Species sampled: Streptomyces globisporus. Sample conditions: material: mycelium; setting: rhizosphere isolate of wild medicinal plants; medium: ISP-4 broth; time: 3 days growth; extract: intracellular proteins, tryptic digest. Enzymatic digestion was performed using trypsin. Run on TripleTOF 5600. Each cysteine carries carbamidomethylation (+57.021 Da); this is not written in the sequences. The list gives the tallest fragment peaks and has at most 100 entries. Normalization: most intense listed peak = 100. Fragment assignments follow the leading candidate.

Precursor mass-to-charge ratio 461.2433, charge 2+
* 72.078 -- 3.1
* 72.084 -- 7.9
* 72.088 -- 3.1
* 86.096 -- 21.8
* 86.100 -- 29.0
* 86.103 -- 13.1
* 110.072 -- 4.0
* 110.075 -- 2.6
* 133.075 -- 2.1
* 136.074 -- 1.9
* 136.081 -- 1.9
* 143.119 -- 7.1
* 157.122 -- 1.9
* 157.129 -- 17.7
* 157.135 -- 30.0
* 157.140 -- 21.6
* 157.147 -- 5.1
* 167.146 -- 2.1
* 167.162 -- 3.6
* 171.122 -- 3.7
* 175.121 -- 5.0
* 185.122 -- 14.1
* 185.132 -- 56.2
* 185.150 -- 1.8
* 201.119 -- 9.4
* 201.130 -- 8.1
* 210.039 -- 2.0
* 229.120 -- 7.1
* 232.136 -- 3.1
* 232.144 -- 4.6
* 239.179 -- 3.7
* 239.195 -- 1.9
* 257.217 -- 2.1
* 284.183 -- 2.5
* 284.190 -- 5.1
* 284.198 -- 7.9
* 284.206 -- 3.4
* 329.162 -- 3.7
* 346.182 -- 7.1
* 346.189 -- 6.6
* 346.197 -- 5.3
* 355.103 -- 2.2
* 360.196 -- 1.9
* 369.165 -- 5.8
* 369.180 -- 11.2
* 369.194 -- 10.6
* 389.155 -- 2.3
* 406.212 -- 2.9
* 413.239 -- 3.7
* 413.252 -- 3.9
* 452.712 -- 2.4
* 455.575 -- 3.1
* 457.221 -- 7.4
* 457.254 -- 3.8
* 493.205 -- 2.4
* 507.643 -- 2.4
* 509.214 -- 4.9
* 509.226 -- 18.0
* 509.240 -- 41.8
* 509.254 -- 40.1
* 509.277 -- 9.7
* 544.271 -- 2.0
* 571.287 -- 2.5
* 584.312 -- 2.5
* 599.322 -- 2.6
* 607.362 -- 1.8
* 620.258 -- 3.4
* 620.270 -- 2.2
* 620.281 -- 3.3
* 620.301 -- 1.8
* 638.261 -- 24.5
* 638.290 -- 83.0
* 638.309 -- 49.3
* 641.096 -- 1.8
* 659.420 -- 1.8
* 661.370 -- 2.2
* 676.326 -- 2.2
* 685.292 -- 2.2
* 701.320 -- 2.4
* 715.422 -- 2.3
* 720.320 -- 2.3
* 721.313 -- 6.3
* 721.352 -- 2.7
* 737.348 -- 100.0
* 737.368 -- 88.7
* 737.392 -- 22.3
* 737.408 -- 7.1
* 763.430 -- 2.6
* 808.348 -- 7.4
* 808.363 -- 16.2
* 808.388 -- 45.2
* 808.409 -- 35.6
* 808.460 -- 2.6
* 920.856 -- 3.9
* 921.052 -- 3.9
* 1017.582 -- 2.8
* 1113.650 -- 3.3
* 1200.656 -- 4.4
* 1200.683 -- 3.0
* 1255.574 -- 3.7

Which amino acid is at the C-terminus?
That is arginine (R).

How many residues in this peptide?
8 residues long.

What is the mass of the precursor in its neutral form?
920.472 Da, which is the difference m/z − 1.00728 multiplied by 2.

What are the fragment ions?
y_1+ (175.121) | y_2+ (232.144) | y_3+ (346.182) | y_4+ (509.240) | y_5+ (638.290) | y_6+ (737.348) | y_6++ (369.180) | y_7+ (808.388) | b_2+ (185.132) | b_3+ (284.198) | b_4+ (413.239) | y_3-NH3+ (329.162) | y_5-H2O+ (620.281) | y_6-NH3+ (720.320) | a_2+ (157.135) | immonium V (72.078) | immonium L/I (86.096) | immonium Y (136.074)

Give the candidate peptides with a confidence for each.
LAVEYNGR
Est. probability: 99%

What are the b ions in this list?
b2, b3 and b4.